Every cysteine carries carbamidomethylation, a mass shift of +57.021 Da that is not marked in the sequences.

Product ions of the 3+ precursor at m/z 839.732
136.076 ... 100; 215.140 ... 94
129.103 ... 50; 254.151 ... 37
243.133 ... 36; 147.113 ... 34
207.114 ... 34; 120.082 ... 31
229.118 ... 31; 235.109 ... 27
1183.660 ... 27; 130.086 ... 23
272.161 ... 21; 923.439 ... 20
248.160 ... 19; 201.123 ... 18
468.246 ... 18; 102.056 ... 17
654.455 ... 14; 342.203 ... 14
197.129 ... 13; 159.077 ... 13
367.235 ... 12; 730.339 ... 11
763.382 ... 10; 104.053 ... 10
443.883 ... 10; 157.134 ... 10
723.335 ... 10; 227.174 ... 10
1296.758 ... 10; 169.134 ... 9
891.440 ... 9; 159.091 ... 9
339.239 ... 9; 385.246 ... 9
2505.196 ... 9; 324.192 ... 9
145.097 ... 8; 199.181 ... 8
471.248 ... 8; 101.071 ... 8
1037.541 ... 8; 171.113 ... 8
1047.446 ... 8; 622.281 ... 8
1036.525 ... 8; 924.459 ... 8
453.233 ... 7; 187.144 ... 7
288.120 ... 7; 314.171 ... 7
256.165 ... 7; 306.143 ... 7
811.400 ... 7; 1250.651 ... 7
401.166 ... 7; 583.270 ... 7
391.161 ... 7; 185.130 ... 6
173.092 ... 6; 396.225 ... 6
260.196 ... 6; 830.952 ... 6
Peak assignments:
ion	m/z
immonium Y	136.08
a2	215.14
y1-H2O	129.10
internal-VTA-H2O	254.15
b2	243.13
y1	147.11
immonium F	120.08
internal-VE	229.12
y1-NH3	130.09
internal-VTA	272.16
y2	248.16
internal-VT	201.12
y4	468.25
a1	102.06
b3	342.20
y6	730.34
immonium M	104.05
internal-LA-CO	157.13
b3-H2O	324.19
internal-TA-CO	145.10
b4	471.25
y9	1047.45
b4-H2O	453.23
internal-TAD	288.12
internal-ELA	314.17
y5	583.27
internal-LA	185.13
internal-TA	173.09
What it could be:
* EIVELAEKEGDGVTADMFN[+0.9840]GYTK: 0.90
Formula: C109H169N25O41S | Bond coverage: 9 of 22 | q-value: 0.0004 | Neutral mass: 2516.174 Da | Stretches of unproven order: E1-I2, L5-T14, A15-M17, G20-Y21

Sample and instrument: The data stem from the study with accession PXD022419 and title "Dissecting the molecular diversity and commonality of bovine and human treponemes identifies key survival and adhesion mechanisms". Conditions of this sample: material: cell pellet. Proteolytic enzyme: trypsin. Instrument: Q Exactive.